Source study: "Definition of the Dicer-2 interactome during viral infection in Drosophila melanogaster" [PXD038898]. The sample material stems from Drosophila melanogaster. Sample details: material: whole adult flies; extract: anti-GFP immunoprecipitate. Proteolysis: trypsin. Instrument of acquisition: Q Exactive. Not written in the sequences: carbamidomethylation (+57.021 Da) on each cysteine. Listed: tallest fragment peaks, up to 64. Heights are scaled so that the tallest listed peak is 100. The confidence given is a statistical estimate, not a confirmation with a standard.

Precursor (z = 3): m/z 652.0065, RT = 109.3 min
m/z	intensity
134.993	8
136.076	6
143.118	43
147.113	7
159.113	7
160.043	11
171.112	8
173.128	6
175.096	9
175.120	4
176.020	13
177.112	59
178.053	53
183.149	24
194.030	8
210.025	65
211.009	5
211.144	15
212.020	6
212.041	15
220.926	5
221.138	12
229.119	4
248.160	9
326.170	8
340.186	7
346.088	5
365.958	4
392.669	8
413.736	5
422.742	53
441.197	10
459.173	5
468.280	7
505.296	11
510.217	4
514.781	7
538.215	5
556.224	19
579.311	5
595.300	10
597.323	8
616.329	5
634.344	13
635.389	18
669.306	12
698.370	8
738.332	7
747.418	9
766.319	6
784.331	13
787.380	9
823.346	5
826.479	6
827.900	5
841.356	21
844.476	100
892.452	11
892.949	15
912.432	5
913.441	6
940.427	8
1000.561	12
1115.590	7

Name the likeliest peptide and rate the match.
GIPLDDDLDGVPLEKETK, 99%

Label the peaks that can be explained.
* 143.118 = a2
* 147.113 = y1
* 171.112 = b2
* 248.160 = y2
* 326.170 = int PLD
* 340.186 = int PLE
* 346.088 = int DDD
* 413.736 = y7-H2O²⁺
* 422.742 = y7²⁺
* 441.197 = int PLDD
* 459.173 = int LDDD
* 468.280 = int PLEK
* 505.296 = y4
* 556.224 = int PLDDD
* 595.300 = y16³⁺
* 597.323 = int PLEKE
* 616.329 = y5-H2O
* 634.344 = y5
* 669.306 = int PLDDDL
* 698.370 = int PLEKET
* 747.418 = y6
* 787.380 = y14²⁺
* 844.476 = y7
* 892.452 = y16²⁺
* 892.949 = y16²⁺ iso1
* 1000.561 = y9
* 1115.590 = y10